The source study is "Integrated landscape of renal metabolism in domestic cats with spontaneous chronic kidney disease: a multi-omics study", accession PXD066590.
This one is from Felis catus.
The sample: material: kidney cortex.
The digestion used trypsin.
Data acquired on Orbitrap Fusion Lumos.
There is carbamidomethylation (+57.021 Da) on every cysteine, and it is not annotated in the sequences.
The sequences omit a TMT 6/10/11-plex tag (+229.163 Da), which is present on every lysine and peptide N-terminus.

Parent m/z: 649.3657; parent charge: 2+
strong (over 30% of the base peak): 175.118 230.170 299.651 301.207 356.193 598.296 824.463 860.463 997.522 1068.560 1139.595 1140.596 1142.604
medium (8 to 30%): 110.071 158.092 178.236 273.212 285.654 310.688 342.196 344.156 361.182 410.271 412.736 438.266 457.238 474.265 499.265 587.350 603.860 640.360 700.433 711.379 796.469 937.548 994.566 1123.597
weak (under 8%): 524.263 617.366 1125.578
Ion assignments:
- y8, 997.522
- whole tag, 230.170
- y1, 175.118
- b4++, 356.193
- b5, 824.463
- y7, 860.463
- b1, 301.207
- b3, 598.296
- b4, 711.379
- b2, 438.266
- a1, 273.212
- b5++, 412.736
- y6, 700.433
- b6, 937.548
- y8++, 499.265
- y1-NH3, 158.092
- y3-NH3, 344.156
- precursor-H2O++, 640.360
- Imm-H, 110.071
- y5, 587.350
- b7, 994.566
- y4, 474.265
- y3, 361.182
- a5, 796.469
- y4-NH3, 457.238
- a2, 410.271
- int. HCLL, 524.263
Candidate: AHCLLLGER
Probability correct: 99%
Mods: only the fixed ones | Molecular formula: C53[13C]4H97N16[15N]O15S | Monoisotopic mass: 1296.7175 Da | Mass error: -0.5 ppm | Cleavages seen: 8 of 8 | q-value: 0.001 | Species: Felis catus | Order not shown by the fragments: none